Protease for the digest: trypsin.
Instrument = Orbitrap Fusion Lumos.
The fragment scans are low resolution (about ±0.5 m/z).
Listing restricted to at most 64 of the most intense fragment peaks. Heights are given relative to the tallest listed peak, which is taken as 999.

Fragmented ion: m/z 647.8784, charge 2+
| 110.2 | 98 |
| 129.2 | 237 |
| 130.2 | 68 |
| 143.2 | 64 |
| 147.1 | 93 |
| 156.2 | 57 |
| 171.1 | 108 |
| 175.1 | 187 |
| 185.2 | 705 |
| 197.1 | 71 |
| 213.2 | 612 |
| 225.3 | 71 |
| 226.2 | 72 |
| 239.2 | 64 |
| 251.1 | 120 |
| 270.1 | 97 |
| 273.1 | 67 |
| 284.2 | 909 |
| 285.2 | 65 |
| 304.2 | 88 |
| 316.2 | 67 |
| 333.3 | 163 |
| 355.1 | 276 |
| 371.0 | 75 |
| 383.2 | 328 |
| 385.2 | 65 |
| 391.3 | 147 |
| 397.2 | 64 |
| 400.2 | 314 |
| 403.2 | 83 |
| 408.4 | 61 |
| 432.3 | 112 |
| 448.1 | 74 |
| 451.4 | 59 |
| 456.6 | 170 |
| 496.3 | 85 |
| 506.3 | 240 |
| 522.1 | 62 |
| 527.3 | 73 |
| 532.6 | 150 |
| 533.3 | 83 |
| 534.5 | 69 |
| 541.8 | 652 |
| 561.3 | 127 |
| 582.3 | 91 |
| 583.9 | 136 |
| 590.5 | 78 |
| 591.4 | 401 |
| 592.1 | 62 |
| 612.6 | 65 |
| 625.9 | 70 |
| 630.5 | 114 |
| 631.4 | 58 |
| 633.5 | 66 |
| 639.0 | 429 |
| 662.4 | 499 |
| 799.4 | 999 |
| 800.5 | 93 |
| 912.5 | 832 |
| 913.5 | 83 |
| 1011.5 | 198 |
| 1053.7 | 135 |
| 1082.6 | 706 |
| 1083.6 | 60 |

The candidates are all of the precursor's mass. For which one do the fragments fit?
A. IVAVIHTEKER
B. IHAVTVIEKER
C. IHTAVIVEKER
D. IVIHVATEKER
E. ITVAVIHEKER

The peptide is IVAVIHTEKER (A). The counts of b and y ions that match are 19 for A, 8 for B, 8 for C, 11 for D and 7 for E.

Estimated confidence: 0.99
Assignments: {"110.2": "immonium H", "175.1": "y1", "185.2": "a2", "213.2": "b2", "284.2": "b3", "304.2": "y2", "383.2": "b4", "391.3": "y6-H2O^2", "400.2": "y6^2", "432.3": "y3", "496.3": "b5", "506.3": "y8^2", "541.8": "y9^2", "561.3": "y4", "591.4": "y10^2", "633.5": "b6", "639.0": "precursor-H2O^2", "662.4": "y5", "799.4": "y6", "800.5": "y6 iso1", "912.5": "y7", "913.5": "y7 iso1", "1011.5": "y8", "1082.6": "y9", "1083.6": "y9 iso1"}